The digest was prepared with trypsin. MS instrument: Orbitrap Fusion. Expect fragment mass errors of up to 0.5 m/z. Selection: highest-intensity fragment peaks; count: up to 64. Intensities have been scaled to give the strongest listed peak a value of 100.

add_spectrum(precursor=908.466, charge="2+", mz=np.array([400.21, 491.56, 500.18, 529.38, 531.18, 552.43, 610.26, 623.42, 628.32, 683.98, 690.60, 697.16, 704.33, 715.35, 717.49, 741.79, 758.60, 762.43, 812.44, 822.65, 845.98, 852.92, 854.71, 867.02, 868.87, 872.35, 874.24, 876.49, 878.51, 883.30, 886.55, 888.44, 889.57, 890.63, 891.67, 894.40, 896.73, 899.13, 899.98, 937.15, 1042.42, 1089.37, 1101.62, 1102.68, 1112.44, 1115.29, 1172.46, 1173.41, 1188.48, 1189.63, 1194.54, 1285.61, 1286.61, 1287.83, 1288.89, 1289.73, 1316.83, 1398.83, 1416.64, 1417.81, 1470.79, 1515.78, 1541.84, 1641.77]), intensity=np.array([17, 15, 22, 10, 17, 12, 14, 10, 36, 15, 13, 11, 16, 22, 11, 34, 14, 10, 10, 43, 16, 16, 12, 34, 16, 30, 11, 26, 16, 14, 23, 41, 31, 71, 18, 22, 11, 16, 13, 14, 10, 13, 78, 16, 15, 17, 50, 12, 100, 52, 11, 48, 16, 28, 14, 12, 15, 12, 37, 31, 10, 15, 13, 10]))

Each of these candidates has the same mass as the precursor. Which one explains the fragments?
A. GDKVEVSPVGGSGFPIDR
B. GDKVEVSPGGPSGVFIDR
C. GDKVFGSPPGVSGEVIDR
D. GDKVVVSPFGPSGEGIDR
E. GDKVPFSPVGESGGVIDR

(A)
Series b and y, matched ions: 17 for A, 14 for B, 7 for C, 7 for D and 8 for E.

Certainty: firm, 99%
Fragment annotation:
| m/z | ion |
|---|---|
| 400.21 | b4 |
| 500.18 | y4 |
| 529.38 | b5 |
| 610.26 | b6-18 |
| 628.32 | b6 |
| 697.16 | b7-18 |
| 704.33 | y6 |
| 715.35 | b7 |
| 758.60 | y15(2+) |
| 812.44 | b8 |
| 822.65 | y16(2+) |
| 894.40 | b9-17 |
| 1101.62 | y11 |
| 1102.68 | y11 M+1 |
| 1112.44 | b12 |
| 1188.48 | y12 |
| 1189.63 | y12 M+1 |
| 1287.83 | y13 |
| 1288.89 | y13 M+1 |
| 1316.83 | b14 |
| 1416.64 | y14 |
| 1417.81 | y14 M+1 |
| 1515.78 | y15 |
| 1641.77 | b17 |